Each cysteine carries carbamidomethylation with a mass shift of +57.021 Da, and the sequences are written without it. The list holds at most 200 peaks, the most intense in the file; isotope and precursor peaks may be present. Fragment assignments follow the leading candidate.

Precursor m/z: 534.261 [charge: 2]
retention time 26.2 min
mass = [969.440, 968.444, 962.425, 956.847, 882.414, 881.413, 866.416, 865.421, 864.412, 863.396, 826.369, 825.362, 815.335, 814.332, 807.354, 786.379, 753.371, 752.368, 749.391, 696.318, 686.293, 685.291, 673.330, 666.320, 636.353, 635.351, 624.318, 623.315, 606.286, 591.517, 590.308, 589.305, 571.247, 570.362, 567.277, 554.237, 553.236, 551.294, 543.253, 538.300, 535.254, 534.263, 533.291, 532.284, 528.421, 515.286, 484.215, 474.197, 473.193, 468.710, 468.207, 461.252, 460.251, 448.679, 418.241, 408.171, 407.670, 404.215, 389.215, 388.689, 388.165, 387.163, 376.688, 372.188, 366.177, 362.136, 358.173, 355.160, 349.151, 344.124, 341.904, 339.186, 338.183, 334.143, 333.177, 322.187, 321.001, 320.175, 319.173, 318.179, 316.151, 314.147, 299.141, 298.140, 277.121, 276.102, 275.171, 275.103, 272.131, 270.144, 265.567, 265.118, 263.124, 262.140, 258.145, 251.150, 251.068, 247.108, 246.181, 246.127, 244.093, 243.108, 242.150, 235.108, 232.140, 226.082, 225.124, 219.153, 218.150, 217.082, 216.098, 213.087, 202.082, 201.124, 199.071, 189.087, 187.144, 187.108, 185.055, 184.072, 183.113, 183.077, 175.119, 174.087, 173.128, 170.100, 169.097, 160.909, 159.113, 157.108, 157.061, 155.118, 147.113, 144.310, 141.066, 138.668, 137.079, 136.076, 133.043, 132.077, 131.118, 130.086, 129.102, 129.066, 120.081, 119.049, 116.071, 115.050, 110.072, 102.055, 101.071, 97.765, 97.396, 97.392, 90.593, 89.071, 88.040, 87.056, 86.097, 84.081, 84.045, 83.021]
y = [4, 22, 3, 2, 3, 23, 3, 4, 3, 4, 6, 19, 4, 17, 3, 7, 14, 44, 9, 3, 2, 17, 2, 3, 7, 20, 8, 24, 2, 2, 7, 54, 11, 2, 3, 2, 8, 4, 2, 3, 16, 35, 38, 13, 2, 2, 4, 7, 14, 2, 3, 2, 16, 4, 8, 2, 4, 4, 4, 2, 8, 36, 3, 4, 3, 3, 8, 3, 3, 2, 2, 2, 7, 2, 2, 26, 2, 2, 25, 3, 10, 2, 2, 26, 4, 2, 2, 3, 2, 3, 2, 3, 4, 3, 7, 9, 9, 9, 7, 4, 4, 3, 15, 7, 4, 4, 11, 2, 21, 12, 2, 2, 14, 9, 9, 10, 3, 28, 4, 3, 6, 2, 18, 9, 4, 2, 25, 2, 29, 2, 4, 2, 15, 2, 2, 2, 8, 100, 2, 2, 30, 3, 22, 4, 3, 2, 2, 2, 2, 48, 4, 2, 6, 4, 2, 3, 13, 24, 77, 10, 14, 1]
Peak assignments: [(175.119, "y1 +R"), (232.140, "y2 +G"), (319.173, "y3 +S"), (418.241, "y4 +V"), (532.284, "y5 +N"), (589.305, "y6 +G"), (752.368, "y7 +Y"), (376.688, "y7 2+"), (881.413, "y8 +E"), (968.444, "y9 +S"), (187.108, "b2 +VS"), (316.151, "b3 +E"), (157.108, "y1-H2O"), (863.396, "y8-H2O"), (169.097, "b2-H2O"), (298.140, "b3-H2O"), (159.113, "a2"), (534.263, "prec 2+"), (358.173, "internal GNVS"), (84.045, "imm E-H2O"), (87.056, "imm N"), (102.055, "imm E"), (136.076, "imm Y"), (137.079, "imm Y iso1"), (170.100, "b2-H2O iso1"), (299.141, "b3-H2O iso1"), (320.175, "y3 iso1"), (590.308, "y6 iso1"), (753.371, "y7 iso1"), (882.414, "y8 iso1"), (969.440, "y9 iso1")]
Peptide: VSEYGNVSGR 99%
Mods: none | Molecular formula: C44H70N14O17 | Cleavages seen: 9 of 9 | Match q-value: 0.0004 | Protein: cathepsin X (PLOB_00043203, A0ABN8PFX9) | Position in protein: 189-198

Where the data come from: The analysed material came from Porites lobata. Experimental condition: material: coral fragment; extract: host S9 post-mitochondrial protein fraction, tryptic digest. Enzyme used for proteolysis: trypsin. Instrument: Q Exactive; fragmentation: HCD.